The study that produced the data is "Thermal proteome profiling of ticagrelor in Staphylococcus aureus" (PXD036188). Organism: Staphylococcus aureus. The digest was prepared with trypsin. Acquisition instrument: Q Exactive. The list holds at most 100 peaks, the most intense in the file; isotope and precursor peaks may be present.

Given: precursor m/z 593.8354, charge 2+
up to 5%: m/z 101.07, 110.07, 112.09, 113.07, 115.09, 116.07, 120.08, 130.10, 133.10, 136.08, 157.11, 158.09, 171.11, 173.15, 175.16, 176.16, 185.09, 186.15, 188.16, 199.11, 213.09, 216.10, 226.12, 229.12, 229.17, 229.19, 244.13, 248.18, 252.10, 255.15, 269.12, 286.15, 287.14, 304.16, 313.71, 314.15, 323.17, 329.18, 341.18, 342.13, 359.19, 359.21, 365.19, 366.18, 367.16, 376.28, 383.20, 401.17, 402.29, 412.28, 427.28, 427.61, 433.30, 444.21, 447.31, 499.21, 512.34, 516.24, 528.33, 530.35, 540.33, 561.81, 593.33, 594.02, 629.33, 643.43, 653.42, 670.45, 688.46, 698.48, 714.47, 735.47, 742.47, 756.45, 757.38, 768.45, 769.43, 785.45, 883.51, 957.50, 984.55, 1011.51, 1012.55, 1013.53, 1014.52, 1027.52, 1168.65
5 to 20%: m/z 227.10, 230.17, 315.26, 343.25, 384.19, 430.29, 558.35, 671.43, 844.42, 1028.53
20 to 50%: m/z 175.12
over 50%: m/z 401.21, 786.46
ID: [+229.1629]-LSQIDPER (99%)
From protein: Uroporphyrinogen decarboxylase (hemE, P67419); Measured neutral mass: 1185.656 Da; Order taken from the database: none
What each peak is:
101.07	Q immonium
112.09	R-NH3 immonium
157.11	y1-H2O
158.09	y1-NH3
175.12	y1
185.09	internal-DP-CO
199.11	internal-PE-CO
213.09	internal-DP
216.10	internal-SQ
227.10	internal-PE
229.12	internal-ID
230.17	intact tag
286.15	y2-H2O
287.14	y2-NH3
304.16	y2
315.26	a1
329.18	internal-SQI
342.13	internal-DPE
343.25	b1
383.20	y3-H2O
384.19	y3-NH3
401.21	y3
402.29	a2
412.28	b2-H2O
430.29	b2
444.21	internal-SQID
499.21	y4-NH3
516.24	y4
530.35	a3
540.33	b3-H2O
558.35	b3
629.33	y5
643.43	a4
653.42	b4-H2O
671.43	b4
757.38	y6
768.45	b5-H2O
769.43	b5-NH3
786.46	b5
844.42	y7
883.51	b6
984.55	a7
1012.55	b7